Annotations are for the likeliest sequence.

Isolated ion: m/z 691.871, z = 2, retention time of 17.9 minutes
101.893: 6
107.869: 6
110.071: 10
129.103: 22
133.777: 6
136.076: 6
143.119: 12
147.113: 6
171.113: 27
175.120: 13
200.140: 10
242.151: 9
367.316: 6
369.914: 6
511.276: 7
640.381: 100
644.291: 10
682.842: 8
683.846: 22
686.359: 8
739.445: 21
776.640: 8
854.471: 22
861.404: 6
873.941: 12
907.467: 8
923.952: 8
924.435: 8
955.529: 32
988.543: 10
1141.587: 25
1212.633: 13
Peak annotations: 175.120: y_1 +R, 640.381: y_6, 739.445: y_7 +V, 854.471: y_8 +D, 955.529: y_9 +T, 1141.587: y_11 +GE, 1212.633: y_12 +A, 171.113: b_2 +VA, 242.151: b_3 +A, 644.291: b_7, 143.119: a_2
Likeliest peptide: VAAGETDVPGPLTR
Assignment confidence: high, 99%
Other possibilities: none found
Elemental formula: C59H99N17O21
Matched intensity: 61%
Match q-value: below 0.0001
Precursor neutral mass: 1381.727 Da
Order not shown by the fragments: V1-A2, G4-E5, P9-T13

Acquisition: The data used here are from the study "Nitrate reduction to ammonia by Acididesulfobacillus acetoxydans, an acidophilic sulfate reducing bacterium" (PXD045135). Organism(s): Acididesulfobacillus acetoxydans. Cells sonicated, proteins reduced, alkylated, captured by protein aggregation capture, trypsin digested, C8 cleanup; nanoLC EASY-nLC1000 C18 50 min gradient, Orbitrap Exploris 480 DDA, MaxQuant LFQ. Conditions of this sample: strain: DSM 29876; material: cells; medium: anoxic basal medium with glycerol and yeast extract; time: mid-exponential phase; treatment: sulfate as electron acceptor (20 mM sulfate). The sample was digested using trypsin. Peptides were fragmented with HCD and the spectra were recorded on Orbitrap Exploris 480.